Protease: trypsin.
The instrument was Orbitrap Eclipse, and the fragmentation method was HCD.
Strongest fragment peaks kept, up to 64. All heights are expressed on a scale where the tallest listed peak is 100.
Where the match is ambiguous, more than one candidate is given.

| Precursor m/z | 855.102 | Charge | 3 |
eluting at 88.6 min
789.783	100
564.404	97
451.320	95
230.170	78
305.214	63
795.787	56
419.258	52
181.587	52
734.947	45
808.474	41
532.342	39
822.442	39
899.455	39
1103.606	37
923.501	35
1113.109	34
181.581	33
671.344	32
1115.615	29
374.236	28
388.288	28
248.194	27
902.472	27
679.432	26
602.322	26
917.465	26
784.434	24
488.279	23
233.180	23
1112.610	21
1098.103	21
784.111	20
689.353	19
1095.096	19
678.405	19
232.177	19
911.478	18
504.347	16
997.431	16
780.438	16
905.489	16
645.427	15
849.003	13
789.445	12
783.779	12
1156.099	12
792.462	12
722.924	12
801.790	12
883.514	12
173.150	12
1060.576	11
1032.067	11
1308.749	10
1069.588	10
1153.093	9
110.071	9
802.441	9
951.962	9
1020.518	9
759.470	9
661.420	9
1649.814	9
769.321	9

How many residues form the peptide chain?
It contains 13 residues.

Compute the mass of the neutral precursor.
(m/z − 1.00728) × 3 = 2562.284 Da.

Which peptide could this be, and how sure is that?
[TMTpro]-S[Phospho]NNS[Phospho]IDLK[TMTpro]DEDIK[TMTpro] [0.99]

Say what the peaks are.
305.214 is intact tag, 451.320 is y(1), 488.279 is b(2)-H3PO4, 564.404 is y(2), 602.322 is b(3)-H3PO4, 661.420 is y(3)-H2O, 678.405 is y(6)++, 679.432 is y(3), 734.947 is y(7)++, 769.321 is b(4)-H3PO4, 792.462 is y(8)++, 808.474 is y(4), 822.442 is parent-H3PO4+++, 849.003 is y(9)++, 883.514 is y(10)-H3PO4++, 905.489 is y(5)-H2O, 923.501 is y(5), 997.431 is b(6)-H3PO4

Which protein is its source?
Regulator of chromosome condensation, putative (PF3D7_0711500, C0H4M6), residues 187 to 199.